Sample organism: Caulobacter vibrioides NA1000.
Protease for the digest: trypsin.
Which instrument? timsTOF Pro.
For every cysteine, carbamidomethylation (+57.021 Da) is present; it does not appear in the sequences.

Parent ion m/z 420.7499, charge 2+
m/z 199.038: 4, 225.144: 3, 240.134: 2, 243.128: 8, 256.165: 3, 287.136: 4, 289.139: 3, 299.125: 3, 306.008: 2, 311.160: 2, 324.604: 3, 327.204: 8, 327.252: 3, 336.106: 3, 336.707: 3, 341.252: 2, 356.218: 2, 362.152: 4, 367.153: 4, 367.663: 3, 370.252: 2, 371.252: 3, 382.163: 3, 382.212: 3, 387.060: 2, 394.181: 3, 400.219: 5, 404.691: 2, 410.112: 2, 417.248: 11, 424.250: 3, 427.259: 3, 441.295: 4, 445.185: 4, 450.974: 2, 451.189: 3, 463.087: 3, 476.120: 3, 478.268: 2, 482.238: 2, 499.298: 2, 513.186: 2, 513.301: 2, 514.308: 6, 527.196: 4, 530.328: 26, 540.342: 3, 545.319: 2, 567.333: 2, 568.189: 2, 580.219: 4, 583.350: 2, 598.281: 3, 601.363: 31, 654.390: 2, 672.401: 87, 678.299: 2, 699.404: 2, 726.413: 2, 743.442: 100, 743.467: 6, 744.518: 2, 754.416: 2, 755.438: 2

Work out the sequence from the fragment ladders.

The precursor ion (m/z 420.7499, charge 2+) has a neutral mass of 839.485 Da.

y ions in order from the C-terminus, measured from water plus a proton (19.018):
y? 417.248: +398.230 = unidentified residues
y? 530.328: +113.080 = L/I
y? 601.363: +71.035 = A
y? 672.401: +71.038 = A
y? 743.442: +71.041 = A
Whole peptide (MH+) minus the last y ion: 97.05 = P

b ions in order from the N-terminus, measured from a proton (1.007):
b? 240.134: +239.127 = unidentified residues
b? 424.250: +184.116 = possibly A + L/I
The last b ion falls 398.23 short of MH+ minus water, which corresponds to unidentified residues

From these steps alone: PAAAL[398.230 Da]. Any L could be I.

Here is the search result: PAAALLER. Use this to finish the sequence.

398.230: LER, 398.228 by calculation
Total: 839.487 Da calculated, 839.485 Da from the precursor.

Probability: 99%
What each peak is: 743.442: y7, 672.401: y6, 601.363: y5, 530.328: y4, 417.248: y3, 327.204: internal AAAL, 400.219: y3-NH3, 287.136: y2-NH3, 424.250: b5, 256.165: internal AAL, 336.707: y6 2+, 513.301: y4-NH3, 583.350: y5-H2O, 654.390: y6-H2O, 240.134: b3, 356.218: internal LLE, 726.413: y7-NH3